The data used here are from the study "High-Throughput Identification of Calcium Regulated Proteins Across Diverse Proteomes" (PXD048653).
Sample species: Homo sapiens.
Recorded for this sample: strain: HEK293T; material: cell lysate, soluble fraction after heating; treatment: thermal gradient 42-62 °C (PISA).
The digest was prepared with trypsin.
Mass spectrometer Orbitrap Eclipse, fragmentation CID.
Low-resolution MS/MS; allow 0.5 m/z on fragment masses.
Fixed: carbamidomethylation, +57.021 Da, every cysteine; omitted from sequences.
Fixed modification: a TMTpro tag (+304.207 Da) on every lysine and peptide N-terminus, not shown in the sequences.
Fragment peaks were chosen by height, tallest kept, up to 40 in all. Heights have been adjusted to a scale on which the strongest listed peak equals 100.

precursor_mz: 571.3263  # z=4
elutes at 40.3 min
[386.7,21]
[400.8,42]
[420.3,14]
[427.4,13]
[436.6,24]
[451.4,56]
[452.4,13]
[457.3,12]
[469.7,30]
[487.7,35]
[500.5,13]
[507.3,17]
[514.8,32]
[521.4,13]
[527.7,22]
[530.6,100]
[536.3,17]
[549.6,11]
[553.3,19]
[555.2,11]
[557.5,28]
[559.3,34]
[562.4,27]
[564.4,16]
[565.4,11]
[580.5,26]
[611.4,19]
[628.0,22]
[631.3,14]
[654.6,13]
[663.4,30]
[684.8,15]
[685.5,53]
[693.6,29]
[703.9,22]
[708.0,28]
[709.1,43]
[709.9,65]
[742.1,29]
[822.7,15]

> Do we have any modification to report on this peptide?
Modifications to report: none.

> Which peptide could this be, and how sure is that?
DQDHLDKEIEK (99%)

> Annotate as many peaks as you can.
451.4 -> y1, 580.5 -> y2, 693.6 -> y3, 822.7 -> y4, 628.0 -> y5^2, 685.5 -> y6^2, 742.1 -> y7^2, 420.3 -> b1, 663.4 -> b3, 400.8 -> b4^2, 457.3 -> b5^2, 514.8 -> b6^2, 487.7 -> b7^3, 452.4 -> y1 isotope

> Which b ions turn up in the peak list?
b1, b3, b4, b5, b6 and b7.